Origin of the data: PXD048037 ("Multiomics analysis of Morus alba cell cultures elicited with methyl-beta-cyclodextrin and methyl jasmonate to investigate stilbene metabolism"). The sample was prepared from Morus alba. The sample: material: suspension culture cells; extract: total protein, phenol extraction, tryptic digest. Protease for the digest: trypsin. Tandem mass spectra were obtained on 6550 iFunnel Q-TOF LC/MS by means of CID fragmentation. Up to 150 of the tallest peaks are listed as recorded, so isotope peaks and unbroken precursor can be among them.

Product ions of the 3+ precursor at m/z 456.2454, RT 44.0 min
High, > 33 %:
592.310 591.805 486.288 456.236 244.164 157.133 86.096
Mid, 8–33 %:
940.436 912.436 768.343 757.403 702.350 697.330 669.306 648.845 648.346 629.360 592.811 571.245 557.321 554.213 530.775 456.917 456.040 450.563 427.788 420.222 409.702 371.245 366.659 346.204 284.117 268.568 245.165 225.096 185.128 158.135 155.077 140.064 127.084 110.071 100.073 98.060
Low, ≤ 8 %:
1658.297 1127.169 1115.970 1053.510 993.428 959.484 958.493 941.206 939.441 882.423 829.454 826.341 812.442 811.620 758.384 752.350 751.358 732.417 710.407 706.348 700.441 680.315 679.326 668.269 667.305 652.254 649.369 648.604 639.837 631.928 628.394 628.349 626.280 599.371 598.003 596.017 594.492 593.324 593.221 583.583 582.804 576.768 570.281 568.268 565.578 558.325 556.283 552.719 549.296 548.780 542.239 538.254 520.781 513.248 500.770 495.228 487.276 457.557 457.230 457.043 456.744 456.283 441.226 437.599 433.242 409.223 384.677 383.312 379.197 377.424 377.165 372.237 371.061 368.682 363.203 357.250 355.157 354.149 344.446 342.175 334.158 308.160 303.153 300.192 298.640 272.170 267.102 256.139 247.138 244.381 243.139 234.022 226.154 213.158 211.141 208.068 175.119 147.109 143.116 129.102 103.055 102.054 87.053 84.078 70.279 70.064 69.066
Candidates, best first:
- ALSHEETLEIPK (99%)
Intensity explained: 47%; Cleavages seen: 9 of 11; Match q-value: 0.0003; Neutral mass: 1365.714 Da; Residues whose order the peaks leave open: S3-H4, P11-K12
Matched peaks:
immonium P: 70.064
immonium L/I: 86.096
immonium E: 102.054
immonium H: 110.071
y(1)-H2O: 129.102
a(2): 157.133
a(2) M+1: 158.135
b(2): 185.128
SH internal: 225.096
y(2)-H2O: 226.154
y(2): 244.164
y(2) M+1: 245.165
y(5)(2+): 300.192
b(6)(2+): 334.158
y(3): 357.250
b(7)(2+): 384.677
b(4): 409.223
b(8)(2+): 441.226
parent-NH3(3+): 450.563
y(4): 486.288
b(5): 538.254
y(10)-H2O(2+): 582.804
y(10)(2+): 591.805
y(10)(2+) M+1: 592.310
y(10)(2+) M+2: 592.811
y(5): 599.371
y(11)-NH3(2+): 639.837
y(11)(2+): 648.346
y(11)(2+) M+1: 648.845
b(6): 667.305
b(7): 768.343
y(7)-NH3: 812.442
y(7): 829.454
y(8): 958.493